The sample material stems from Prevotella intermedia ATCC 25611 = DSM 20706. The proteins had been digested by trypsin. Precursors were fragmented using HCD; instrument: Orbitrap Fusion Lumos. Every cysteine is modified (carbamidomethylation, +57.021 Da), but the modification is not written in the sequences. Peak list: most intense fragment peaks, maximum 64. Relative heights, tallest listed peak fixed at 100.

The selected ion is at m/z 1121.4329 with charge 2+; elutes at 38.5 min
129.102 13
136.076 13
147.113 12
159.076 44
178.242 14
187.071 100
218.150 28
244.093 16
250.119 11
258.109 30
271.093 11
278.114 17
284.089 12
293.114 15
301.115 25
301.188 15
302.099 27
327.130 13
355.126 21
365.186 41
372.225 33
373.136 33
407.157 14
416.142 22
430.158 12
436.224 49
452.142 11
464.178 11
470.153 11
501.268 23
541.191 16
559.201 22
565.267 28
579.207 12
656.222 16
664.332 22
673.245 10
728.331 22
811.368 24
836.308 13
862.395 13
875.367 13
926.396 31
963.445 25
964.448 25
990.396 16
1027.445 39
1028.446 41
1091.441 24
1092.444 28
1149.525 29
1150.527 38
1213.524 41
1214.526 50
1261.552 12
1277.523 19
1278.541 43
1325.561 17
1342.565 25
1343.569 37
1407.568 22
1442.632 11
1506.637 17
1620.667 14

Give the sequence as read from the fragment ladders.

The precursor sits at m/z 1121.4329 with charge 2+, so the neutral mass is 2240.851 Da.

y series, read from the C-terminus, starting from water plus a proton (19.018):
y1 147.113: +128.095 = K
y2 218.150: +71.037 = A
y3 365.186: +147.036 = M(+15.99)
y4 436.224: +71.038 = A
y5 565.267: +129.043 = E
y6 728.331: +163.064 = Y
y7 875.367: +147.036 = M(+15.99)
y8 990.396: +115.029 = D
y9 1091.441: +101.045 = T
y10 1277.523: +186.082 = W
Taking the last y ion from MH+ leaves 964.34 = a gap that this step does not resolve

We read the b series from the N-terminus, starting from a proton (1.007):
b 187.071: +186.064 = a gap that may be W, or A + D, or E + G (this step gives no order)
b 258.109: +71.038 = A
b 373.136: +115.027 = D
b 430.158: +57.022 = G
b 559.201: +129.043 = E
b 673.245: +114.044 = N
b 836.308: +163.063 = Y

From b 836.308, y 1277.523 and the neutral mass: 129.03 = E

So far the sequence reads <gap 186.064>ADGENYEWTDM[Oxidation]YEAM[Oxidation]AK, with masses in place of the unread parts.

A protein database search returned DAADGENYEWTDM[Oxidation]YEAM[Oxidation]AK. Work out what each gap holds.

186.064: DA, 186.064 by calculation
Its calculated mass is 2240.851 Da, and the precursor gives 2240.851.

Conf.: 99%
Ions assigned:
- 147.113: y1
- 218.150: y2
- 365.186: y3
- 436.224: y4
- 565.267: y5
- 728.331: y6
- 875.367: y7
- 990.396: y8
- 1091.441: y9
- 1277.523: y10
- 187.071: b2
- 258.109: b3
- 373.136: b4
- 430.158: b5
- 559.201: b6
- 673.245: b7
- 836.308: b8
- 129.102: y1-18
- 301.188: y3-64
- 372.225: y4-64
- 501.268: y5-64
- 664.332: y6-64
- 811.368: y7-64
- 926.396: y8-64
- 1027.445: y9-64
- 1213.524: y10-64
- 1342.565: y11-64
- 355.126: b4-18
- 541.191: b6-18
- 656.222: b7-17
- 159.076: a2
- 244.093: internal ADG
- 284.089: internal DGE-18
- 301.115: internal GEN
- 302.099: internal DGE
- 407.157: internal ENY
- 416.142: internal DGEN
- 464.178: internal GENY
- 136.076: immonium Y
- 1028.446: y9-64 iso1
- 1092.444: y9 iso1
- 1214.526: y10-64 iso1
- 1343.569: y11-64 iso1